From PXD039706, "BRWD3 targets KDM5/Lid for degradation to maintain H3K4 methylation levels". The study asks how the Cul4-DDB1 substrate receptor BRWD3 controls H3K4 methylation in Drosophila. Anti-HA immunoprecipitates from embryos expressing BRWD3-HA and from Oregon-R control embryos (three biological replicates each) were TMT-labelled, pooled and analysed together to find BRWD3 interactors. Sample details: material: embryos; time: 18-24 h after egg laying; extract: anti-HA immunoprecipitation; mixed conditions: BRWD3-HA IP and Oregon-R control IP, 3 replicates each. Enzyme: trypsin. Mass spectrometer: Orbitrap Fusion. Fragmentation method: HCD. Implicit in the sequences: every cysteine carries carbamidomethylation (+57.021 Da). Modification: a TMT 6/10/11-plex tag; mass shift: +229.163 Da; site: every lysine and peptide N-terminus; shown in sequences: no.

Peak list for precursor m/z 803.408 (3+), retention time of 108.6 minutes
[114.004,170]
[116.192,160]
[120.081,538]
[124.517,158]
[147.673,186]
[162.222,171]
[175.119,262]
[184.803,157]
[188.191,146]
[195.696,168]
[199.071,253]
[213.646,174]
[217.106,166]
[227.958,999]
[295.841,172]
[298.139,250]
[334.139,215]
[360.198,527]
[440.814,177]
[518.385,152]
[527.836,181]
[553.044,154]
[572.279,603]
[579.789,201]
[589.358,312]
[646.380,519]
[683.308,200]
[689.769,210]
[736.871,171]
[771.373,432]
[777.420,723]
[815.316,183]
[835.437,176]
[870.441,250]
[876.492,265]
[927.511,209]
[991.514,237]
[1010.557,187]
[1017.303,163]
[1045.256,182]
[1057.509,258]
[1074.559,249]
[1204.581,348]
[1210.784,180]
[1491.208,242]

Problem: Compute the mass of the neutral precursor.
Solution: The neutral mass is 2407.202 Da, from (m/z − 1.00728) × 3.

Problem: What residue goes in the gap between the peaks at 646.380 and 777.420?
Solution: Difference 131.040, in line with methionine (M) (residue mass 131.040).

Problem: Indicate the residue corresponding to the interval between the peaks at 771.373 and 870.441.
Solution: Spacing 99.068 -> valine (V), residue mass 99.068.

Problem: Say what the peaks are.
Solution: 175.119 [y1 +R] | 360.198 [y3 +QG] | 572.279 [y5 +PD] | 771.373 [y7 +AQ] | 870.441 [y8 +V] | 589.358 [b3 +M(+15.99)LV] | 646.380 [b4 +G] | 777.420 [b5 +M] | 876.492 [b6 +V] | 991.514 [b7 +D] | 683.308 [y6-NH3] | 927.511 [b7-CH4SO] | 1074.559 [b8-H2O] | 334.139 [int(FAD)] | 120.081 [imm. F]

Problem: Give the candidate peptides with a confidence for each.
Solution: M(+15.99)LVGMVDTIFADVAQPDQGR, confident, 99%

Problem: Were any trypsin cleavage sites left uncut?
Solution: No site was missed.

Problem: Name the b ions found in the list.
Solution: b3, b4, b5, b6 and b7.